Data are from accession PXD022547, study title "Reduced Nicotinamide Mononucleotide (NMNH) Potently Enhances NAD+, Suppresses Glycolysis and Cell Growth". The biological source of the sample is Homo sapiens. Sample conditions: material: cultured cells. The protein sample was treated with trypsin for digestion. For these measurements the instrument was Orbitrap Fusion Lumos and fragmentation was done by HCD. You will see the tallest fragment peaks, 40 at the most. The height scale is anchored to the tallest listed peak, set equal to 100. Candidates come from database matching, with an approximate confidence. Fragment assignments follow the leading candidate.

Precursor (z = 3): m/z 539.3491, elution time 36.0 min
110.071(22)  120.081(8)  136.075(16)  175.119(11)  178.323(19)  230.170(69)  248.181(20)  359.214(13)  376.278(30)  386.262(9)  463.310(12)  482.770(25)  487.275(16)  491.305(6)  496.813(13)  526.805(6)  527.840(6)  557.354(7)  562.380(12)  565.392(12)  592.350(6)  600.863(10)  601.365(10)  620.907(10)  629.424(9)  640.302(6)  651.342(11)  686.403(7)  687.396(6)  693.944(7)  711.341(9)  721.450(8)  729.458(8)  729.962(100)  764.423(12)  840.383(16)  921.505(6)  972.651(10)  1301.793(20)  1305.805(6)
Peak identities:
m/z 230.170: cleaved tag
m/z 359.214: b(1)
m/z 376.278: y(1)
m/z 463.310: y(2)
m/z 487.275: b(2)
m/z 527.840: b(5)^2
m/z 562.380: y(3)
m/z 565.392: y(6)^2
m/z 620.907: y(7)-NH3^2
m/z 629.424: y(7)^2
Ranked matches:
- (tmt)-EQPLK(tmt)VSK(tmt) [0.99]
Modified residues: a TMT 6/10/11-plex tag on the N-terminus, a TMT 6/10/11-plex tag on K5 and a TMT 6/10/11-plex tag on K8
Formula: C65[13C]12H133N14[15N]3O19
Calculated monoisotopic mass: 1615.0277 Da
Precursor mass error: -1.4 ppm
Intensity explained: 31%
Bonds covered: 5 of 7
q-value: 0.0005
Order not shown by the fragments: P3-K5